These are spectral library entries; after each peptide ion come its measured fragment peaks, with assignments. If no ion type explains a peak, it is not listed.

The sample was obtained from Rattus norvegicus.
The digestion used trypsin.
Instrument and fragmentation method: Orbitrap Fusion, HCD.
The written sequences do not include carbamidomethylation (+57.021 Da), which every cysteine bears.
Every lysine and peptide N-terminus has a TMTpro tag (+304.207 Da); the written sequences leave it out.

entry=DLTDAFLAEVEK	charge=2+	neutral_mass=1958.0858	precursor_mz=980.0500
#mass,Int.,ion
120.0809,98,immonium F
201.0872,41,int AE
305.2147,429,whole tag
401.2032,41,int LTDA
420.2416,999,b1
451.3201,817,y1
505.3307,109,a2
533.3257,375,b2
562.3523,55,y2-H2O
580.3627,518,y2
606.3786,40,a3
634.3731,260,b3
679.4312,436,y3
749.4006,985,b4
790.4622,60,y4-H2O
792.4434,57,a5
808.4744,267,y4
820.4376,652,b5
879.5109,430,y5
939.5112,221,a6
967.5061,706,b6
971.0459,50,prec-H2O++
992.5947,243,y6
1052.5929,62,a7
1062.5787,41,b7-H2O
1080.5903,495,b7
1139.6636,115,y7
1151.6274,272,b8
1210.7004,196,y8
1280.6699,336,b9
1325.7280,55,y9
1379.7374,116,b10
1426.7760,67,y10
1508.7809,86,b11
1539.8608,48,y11
Posterior probability: 0.99

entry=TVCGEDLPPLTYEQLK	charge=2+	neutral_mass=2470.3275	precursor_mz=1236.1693
#mass,Int.,ion
305.2143,234,whole tag
308.1969,58,int LPP
312.1915,33,int PLT
378.2672,61,a1
406.2620,317,b1
409.2447,86,int PPLT
451.3197,604,y1
462.1292,64,int CGED
477.3362,37,a2
505.3307,142,b2
564.4035,178,y2
572.3090,41,int PPLTY
665.3621,72,b3
675.4355,46,y3-NH3
692.4628,160,y3
696.9069,61,y9++
701.3508,81,int PPLTYE
722.3810,62,b4
803.4947,66,y4-H2O
821.5032,124,y4
851.4269,78,b5
966.4514,999,b6
984.5681,95,y5
1051.5425,114,a7
1061.5205,38,b7-H2O
1079.5350,475,b7
1085.6154,84,y6
1198.6974,36,y7
1295.7499,90,y8
1392.8040,335,y9
Posterior probability: 0.99

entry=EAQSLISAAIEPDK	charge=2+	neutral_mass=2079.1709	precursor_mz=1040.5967
#mass,Int.,ion
305.2143,394,whole tag
406.2619,99,a1
434.2568,362,b1
451.3199,594,y1
505.2941,164,b2
566.3477,91,y2
605.3582,39,a3
633.3527,279,b3
663.3992,999,y3
702.3750,89,b4-H2O
720.3839,360,b4
774.4298,124,y4-H2O
792.4406,181,y4
805.4755,79,a5
815.4569,109,b5-H2O
833.4680,359,b5
905.5261,106,y5
918.5573,44,a6
946.5519,338,b6
976.5627,106,y6
1015.5737,41,b7-H2O
1033.5833,185,b7
1086.6041,62,b8-H2O
1104.6208,149,b8
1134.6340,100,y8
1175.6593,151,b9
1288.7374,79,b10
1417.7804,89,b11
Posterior probability: 0.99

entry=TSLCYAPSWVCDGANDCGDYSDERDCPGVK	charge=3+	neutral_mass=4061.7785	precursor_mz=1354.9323
#mass,Int.,ion
136.0758,181,immonium Y
159.0919,270,immonium W
185.0921,112,int PS
305.2145,496,whole tag
324.1018,84,int CY
333.0865,104,int CDG
353.1615,107,int PSW-H2O
371.1717,173,int PSW
378.2675,95,a1
406.2624,680,b1
451.3200,999,y1
465.2993,84,a2
493.2940,401,b2
550.3885,253,y2
568.3145,173,y7++
578.3832,212,a3
588.3668,176,b3-H2O
606.3782,616,b3
607.4085,108,y3
632.8354,687,y8++
704.4626,497,y4
738.4131,217,a4
745.2953,93,int PSWVCD
766.4086,794,b4
815.3961,343,y11++
864.4929,250,y5
901.4772,294,a5
929.4718,670,b5
972.5183,133,a6
981.4348,225,y14++
981.9373,370,y14++ isotope
1000.5090,977,b6
1184.5955,124,b8
1264.6624,139,y8
1265.6611,164,y8 isotope
Posterior probability: 0.99

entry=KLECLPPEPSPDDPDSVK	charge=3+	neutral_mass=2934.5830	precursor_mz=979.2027
#mass,Int.,ion
185.0920,111,int PS
195.1127,87,int PP
213.0869,116,int PD
227.1024,168,int PE
305.2143,226,whole tag
324.1553,368,int PPE
328.1137,405,int PDD
369.2618,106,b1++
415.1460,114,int SPDD
425.2535,69,y5++
425.8040,111,b2++
451.3198,925,y1
490.3252,319,b3++
508.2403,116,int PPEPS
512.1981,144,int PSPDD
550.3882,180,y2
570.3401,929,b4++
588.8068,151,y8++
626.8821,908,b5++
637.4199,471,y3
675.4084,276,b6++
680.8481,166,y10++
737.5163,250,b1
788.4563,245,b8++
842.4221,381,y13++
849.4989,999,y5
850.6000,94,b2
964.5259,202,y6
1111.6769,108,a4
1139.6726,470,b4
1176.6091,172,y8
1224.7615,272,a5
1252.7566,366,b5
1360.6909,201,y10
Posterior probability: 0.99

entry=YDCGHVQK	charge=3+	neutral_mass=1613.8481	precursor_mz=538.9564
#mass,Int.,ion
136.0757,267,immonium Y
305.2142,886,whole tag
355.1181,118,int CGH
408.2563,57,y4++
440.2824,73,a1
451.3196,570,y1
468.2774,200,b1
469.2110,429,b5++
516.7817,60,y6++
561.3673,94,y2-H2O
562.3516,267,y2-NH3
579.3777,550,y2
583.3042,421,b2
678.4461,374,y3
715.3394,101,a3
743.3345,285,b3
772.3616,119,a4
800.3560,999,b4
909.4189,97,a5
937.4152,127,b5
Posterior probability: 0.99